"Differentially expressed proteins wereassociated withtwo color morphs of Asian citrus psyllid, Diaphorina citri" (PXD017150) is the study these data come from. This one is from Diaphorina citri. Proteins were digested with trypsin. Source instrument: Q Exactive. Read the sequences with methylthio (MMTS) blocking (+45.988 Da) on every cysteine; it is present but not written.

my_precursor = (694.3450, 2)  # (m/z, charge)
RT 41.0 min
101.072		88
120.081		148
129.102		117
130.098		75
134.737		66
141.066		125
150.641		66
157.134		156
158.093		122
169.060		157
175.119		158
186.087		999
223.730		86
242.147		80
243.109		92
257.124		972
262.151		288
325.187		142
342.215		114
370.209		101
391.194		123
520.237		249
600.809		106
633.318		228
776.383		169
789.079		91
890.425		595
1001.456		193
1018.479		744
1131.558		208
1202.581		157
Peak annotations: Imm-Q 101.072 | a2 158.093 | b2-NH3 169.060 | y1 175.119 | b2 186.087 | QN internal 243.109 | b3 257.124 | y2 262.151 | a4 342.215 | b4 370.209 | y3 391.194 | y4 520.237 | y5 633.318 | y6 776.383 | y7 890.425 | y8-NH3 1001.456 | y8 1018.479 | y9 1131.558 | y10 1202.581
Peptide: ANALQNE[Methyl]LEESR - 90%
Calculated mass: 1386.6739 Da; Intensity explained: 82%; Bond coverage: 10 of 11; Protein's organism: Diaphorina citri